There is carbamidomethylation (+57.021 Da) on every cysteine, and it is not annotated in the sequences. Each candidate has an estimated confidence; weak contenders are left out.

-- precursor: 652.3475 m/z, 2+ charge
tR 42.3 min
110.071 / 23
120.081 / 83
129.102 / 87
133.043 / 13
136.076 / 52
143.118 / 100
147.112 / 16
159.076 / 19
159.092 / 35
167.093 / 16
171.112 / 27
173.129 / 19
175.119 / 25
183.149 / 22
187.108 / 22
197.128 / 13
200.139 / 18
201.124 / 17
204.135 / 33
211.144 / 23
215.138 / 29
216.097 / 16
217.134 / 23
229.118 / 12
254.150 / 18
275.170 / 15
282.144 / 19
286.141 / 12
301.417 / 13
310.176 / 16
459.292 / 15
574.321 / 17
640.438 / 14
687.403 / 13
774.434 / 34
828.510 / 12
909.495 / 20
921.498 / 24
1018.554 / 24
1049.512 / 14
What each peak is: none
Assignment: no confident match
Precursor neutral mass: 1302.680 Da

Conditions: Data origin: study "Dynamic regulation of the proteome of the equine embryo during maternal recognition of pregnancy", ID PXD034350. Organism: Equus caballus. Embryo samples concentrated on 10K Amicon filters, short SDS-PAGE, in-gel reduction, alkylation, LysC and trypsin digestion; nano-LC on a 50 cm C18 EasySpray column coupled to a Q Exactive HF-X, data-dependent acquisition, MaxQuant analysis. Recorded for this sample: material: embryo (conceptus). Proteins were subjected to digestion with trypsin. Ion dissociation was performed by HCD.